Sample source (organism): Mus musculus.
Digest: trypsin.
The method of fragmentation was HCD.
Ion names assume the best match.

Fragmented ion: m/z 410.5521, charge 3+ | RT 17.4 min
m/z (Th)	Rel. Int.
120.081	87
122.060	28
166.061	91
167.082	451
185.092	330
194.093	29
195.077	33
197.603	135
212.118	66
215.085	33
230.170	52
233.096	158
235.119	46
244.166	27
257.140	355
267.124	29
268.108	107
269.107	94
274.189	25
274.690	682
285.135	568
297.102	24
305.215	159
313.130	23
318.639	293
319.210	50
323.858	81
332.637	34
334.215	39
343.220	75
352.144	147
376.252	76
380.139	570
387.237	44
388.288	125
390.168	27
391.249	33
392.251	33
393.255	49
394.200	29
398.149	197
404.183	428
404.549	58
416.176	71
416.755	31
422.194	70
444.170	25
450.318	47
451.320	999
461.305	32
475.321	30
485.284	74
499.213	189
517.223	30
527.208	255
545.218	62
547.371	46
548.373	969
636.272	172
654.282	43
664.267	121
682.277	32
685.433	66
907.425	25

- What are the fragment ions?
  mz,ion
451.320,y1
548.373,y2
274.690,y2(2+)
685.433,y3
343.220,y3(2+)
416.755,y4(2+)
485.284,y5(2+)
323.858,y5(3+)
398.149,b3
545.218,b4
682.277,b5
390.168,b6(2+)
380.139,b3-H2O
527.208,b4-H2O
664.267,b5-H2O
332.637,b5-H2O(2+)
233.096,a2
517.223,a4
654.282,a5
404.549,parent-H2O(3+)
235.119,internal HP
257.140,internal HF-CO
269.107,internal MH
285.135,internal HF
416.176,internal MHF
422.194,internal HFH
120.081,Imm-F
305.215,intact tag

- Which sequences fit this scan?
  EMHFHPK(+304.21)
Reliability: 98%